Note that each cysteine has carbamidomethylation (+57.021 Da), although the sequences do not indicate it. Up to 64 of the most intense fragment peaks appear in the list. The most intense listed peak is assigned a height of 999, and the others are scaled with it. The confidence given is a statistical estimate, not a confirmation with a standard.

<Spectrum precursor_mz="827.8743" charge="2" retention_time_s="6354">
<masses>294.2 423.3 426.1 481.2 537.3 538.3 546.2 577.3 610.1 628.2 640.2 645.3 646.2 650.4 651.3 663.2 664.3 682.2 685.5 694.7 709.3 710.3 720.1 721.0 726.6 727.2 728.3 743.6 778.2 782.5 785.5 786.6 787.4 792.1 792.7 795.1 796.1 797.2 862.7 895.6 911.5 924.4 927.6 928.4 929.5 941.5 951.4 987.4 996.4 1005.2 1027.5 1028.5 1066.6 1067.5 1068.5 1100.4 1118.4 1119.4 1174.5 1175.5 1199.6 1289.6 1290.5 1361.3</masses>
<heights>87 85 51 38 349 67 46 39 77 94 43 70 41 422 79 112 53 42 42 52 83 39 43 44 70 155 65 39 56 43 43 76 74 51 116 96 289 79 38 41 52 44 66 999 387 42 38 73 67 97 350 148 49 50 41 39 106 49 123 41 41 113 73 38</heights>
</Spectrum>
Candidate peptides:
#1 SDYDM[Oxidation]VDYLNELR[Label:13C(6)] | very strong, 99%
Monoisotopic mass: 1653.7288 Da | Explained intensity: 66% | Bond coverage: 8 of 12 | From protein: Importin subunit beta-1 (KPNB1, Q14974) | Organism: Homo sapiens | Measured neutral mass: 1653.734 Da
Peak labels:
  294.2 y2
  423.3 y3
  481.2 b4
  537.3 y4
  538.3 y4 isotope
  610.1 b5-H2O
  628.2 b5
  645.3 y10++
  650.4 y5
  651.3 y5 isotope
  709.3 b6-H2O
  710.3 b6-H2O isotope
  727.2 b6
  728.3 b6 isotope
  928.4 y7
  929.5 y7 isotope
  987.4 b8-H2O
  1005.2 b8
  1027.5 y8
  1028.5 y8 isotope
  1100.4 b9-H2O
  1118.4 b9
  1119.4 b9 isotope
  1174.5 y9
  1175.5 y9 isotope
  1289.6 y10
  1290.5 y10 isotope

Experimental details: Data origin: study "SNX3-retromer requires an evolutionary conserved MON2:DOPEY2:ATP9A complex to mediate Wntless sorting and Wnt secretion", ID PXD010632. Derived from Homo sapiens. Conditions of this sample: strain: RPE-1; material: cell lysate; extract: GFP nanotrap immunoprecipitation; silac channels: GFP (light), GFP-SNX3 (medium), GFP-SNX12 (heavy). The sample was digested using trypsin. Instrument: LTQ Orbitrap Velos; fragmentation: CID. Expect fragment mass errors of up to 0.5 m/z.